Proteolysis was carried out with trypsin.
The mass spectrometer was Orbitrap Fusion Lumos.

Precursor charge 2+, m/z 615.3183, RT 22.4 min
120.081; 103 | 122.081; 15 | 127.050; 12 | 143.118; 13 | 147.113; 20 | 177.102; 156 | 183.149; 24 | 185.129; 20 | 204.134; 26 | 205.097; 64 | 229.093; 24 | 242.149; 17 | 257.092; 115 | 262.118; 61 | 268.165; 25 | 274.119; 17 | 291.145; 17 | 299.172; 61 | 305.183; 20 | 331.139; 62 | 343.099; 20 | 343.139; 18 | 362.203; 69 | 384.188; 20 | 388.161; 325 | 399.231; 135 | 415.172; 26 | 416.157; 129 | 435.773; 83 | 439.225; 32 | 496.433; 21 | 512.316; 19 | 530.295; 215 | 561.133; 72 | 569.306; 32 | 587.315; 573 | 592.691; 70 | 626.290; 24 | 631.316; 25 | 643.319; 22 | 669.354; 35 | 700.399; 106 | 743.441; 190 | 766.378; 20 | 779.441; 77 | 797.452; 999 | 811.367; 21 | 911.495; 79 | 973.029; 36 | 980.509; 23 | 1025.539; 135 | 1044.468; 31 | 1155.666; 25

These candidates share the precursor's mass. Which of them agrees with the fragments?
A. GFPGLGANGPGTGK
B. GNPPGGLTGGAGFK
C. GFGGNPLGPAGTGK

Option: C; peptide: GFGGNPLGPAGTGK.

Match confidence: high, 99%
Fragment annotation: y1 = 147.113, y2 = 204.134, y3 = 305.183, y4 = 362.203, y6 = 530.295, y7 = 587.315, y8 = 700.399, y9 = 797.452, y9++ = 399.231, y10 = 911.495, y12 = 1025.539, b2 = 205.097, b3 = 262.118, b7 = 643.319, y7-H2O = 569.306, y9-H2O = 779.441, b5-H2O = 415.172, b5-NH3 = 416.157, b7-NH3 = 626.290, a2 = 177.102, internal GGN = 229.093, internal PLG = 268.165, internal PAGTG = 384.188, imm F = 120.081